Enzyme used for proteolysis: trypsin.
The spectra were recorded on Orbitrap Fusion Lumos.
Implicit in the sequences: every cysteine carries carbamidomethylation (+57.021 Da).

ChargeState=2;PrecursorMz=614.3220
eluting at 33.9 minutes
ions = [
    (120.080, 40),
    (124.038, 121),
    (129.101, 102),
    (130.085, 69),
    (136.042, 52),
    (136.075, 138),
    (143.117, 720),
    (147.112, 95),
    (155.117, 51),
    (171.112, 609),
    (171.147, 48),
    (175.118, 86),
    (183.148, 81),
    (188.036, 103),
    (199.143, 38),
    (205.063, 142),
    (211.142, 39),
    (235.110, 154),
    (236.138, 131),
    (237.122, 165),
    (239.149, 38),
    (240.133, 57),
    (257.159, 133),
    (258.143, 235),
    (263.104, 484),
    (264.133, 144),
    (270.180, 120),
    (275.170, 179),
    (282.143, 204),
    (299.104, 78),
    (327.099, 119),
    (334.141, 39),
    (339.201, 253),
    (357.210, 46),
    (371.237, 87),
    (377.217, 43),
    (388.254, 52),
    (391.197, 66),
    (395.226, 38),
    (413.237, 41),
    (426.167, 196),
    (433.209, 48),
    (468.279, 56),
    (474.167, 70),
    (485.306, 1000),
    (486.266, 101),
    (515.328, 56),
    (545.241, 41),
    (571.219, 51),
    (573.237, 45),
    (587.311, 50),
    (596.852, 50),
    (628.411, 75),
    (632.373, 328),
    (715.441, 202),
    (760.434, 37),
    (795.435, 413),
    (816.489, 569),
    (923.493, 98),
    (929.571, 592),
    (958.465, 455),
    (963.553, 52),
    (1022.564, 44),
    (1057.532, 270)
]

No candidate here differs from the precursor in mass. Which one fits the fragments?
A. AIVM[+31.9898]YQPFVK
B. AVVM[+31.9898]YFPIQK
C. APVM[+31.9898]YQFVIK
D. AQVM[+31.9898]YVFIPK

Option B. Tally of matched b and y ions: 1 for A, 11 for B, 1 for C and 1 for D.

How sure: probable
Interpreted peaks: imm(F) at 120.080, y(1)-H2O at 129.101, y(1)-NH3 at 130.085, imm(Y) at 136.075, a(2) at 143.117, y(1) at 147.112, b(2) at 171.112, internal VV-CO at 171.147, internal PI-CO at 183.148, internal VV at 199.143, internal PI at 211.142, internal VM[+31.9898]-CO at 235.110, y(2)-H2O at 257.159, y(2)-NH3 at 258.143, internal VM[+31.9898] at 263.104, b(3) at 270.180, y(2) at 275.170, internal M[+31.9898]Y-CO at 299.104, internal M[+31.9898]Y at 327.099, internal PIQ at 339.201, y(3) at 388.254, internal VM[+31.9898]Y at 426.167, b(4) at 433.209, y(4)-NH3 at 468.279, internal M[+31.9898]YF at 474.167, y(4) at 485.306, internal FPIQ at 486.266, internal M[+31.9898]YFP at 571.219, internal VM[+31.9898]YF at 573.237, y(5) at 632.373, y(6) at 795.435, y(7) at 958.465, y(8) at 1057.532